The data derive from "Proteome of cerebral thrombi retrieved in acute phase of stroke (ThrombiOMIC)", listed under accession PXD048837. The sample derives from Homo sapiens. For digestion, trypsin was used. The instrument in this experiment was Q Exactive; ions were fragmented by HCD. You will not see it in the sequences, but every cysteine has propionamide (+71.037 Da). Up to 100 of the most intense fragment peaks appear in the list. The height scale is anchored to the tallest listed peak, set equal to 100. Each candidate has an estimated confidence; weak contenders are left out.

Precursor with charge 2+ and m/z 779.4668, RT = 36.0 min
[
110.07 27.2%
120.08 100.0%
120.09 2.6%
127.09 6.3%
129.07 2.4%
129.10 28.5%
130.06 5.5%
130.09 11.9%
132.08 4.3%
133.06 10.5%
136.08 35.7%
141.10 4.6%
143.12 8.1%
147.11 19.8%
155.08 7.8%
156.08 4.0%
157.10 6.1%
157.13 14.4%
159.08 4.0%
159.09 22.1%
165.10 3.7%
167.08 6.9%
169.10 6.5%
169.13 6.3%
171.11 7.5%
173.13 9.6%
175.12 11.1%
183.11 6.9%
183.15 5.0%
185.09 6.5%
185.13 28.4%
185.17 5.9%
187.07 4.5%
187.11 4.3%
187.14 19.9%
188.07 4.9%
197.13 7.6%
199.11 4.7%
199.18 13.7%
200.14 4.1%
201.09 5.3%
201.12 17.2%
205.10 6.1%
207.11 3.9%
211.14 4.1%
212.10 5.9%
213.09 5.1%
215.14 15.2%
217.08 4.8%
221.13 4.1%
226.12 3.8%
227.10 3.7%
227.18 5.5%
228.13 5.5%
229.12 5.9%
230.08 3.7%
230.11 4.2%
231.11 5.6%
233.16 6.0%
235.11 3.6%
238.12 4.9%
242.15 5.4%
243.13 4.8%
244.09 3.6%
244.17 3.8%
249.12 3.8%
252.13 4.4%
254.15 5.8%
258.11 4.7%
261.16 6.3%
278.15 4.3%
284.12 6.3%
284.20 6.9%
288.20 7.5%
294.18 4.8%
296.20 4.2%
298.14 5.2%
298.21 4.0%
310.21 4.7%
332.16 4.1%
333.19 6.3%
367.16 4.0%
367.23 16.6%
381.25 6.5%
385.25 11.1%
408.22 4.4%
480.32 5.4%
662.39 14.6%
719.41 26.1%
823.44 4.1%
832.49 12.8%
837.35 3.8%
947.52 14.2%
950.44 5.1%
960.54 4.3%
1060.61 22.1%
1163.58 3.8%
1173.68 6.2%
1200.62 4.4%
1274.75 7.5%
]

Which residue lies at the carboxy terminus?
It is lysine (K).

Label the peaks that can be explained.
y1 +K 147.11
y2 +F 294.18
y6 662.39
y7 +G 719.41
y8 +I 832.49
y9 +D 947.52
y10 +L 1060.61
y12 +TI 1274.75
b2 +LA 185.13
b3 +V 284.20
b4 +T 385.25
y1-18 129.10
y1-17 130.09
b4-18 367.23
b5-18 480.32
a2 157.13
int. GPG 212.10
imm F 120.08

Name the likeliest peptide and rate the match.
LAVTILDIGPGTLFK - high, 99%

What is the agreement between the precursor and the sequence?
theoretical_mz=779.4662; error=+0.8 ppm.

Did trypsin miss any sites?
No site was missed.

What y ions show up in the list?
y1, y2, y6, y7, y8, y9, y10 and y12.

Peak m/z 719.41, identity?
Ion y7 is the peak at m/z 719.41: the last 7 residues (GPGTLFK), charge 1+.